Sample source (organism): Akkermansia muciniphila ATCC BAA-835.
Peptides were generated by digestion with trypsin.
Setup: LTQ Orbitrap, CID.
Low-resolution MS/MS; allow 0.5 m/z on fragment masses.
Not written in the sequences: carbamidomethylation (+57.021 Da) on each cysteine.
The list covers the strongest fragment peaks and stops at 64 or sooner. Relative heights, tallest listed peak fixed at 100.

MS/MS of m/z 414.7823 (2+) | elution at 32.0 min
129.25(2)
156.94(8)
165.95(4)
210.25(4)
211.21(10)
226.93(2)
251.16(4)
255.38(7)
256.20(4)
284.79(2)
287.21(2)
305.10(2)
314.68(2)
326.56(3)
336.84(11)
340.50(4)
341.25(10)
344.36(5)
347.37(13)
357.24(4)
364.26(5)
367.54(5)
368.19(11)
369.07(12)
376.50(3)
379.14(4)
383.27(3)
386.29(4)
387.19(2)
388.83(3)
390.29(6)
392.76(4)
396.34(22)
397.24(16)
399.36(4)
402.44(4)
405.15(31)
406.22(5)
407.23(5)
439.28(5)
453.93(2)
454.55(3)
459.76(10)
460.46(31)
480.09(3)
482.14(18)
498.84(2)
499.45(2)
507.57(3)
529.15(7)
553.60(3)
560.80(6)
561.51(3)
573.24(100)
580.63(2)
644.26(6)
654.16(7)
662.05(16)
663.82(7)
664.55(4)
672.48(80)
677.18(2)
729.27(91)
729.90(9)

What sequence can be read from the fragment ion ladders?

Taking the precursor at m/z 414.7823 with its charge of 2+, we get a neutral mass of 827.550 Da.

y-ion series, C-terminus onward, starting at 19.018 (water plus a proton):
y? 347.37: +328.35 = an unresolved gap
y? 460.46: +113.09 = L/I
y? 573.24: +112.78 = L/I
y? 672.48: +99.24 = V
y? 729.27: +56.79 = G
The whole peptide (MH+) lies 99.29 above the last y ion, matching V

Here is the b series, read from the N-terminus and starting from a proton (1.007):
b? 156.94: +155.93 = a gap that may be R, or G + V (this step gives no order)
b? 369.07: +212.13 = a gap that may be D + P, or L/I + V (this step gives no order)
b? 482.14: +113.07 = L/I
Beyond the last b ion, up to the whole peptide (MH+, less water): 328.41 = an unresolved gap

Reading, N- to C-terminus: VGVLL<gap 328.35> (unresolved stretches are given as masses). Read L as L or I.

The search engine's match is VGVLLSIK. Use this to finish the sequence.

328.35: SIK, 328.211 by calculation
The peptide's calculated mass is 827.548 Da.

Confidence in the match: 0.99
Peaks accounted for: 347.37 = y3, 460.46 = y4, 573.24 = y5, 672.48 = y6, 336.84 = y6^2, 729.27 = y7, 156.94 = b2, 369.07 = b4, 482.14 = b5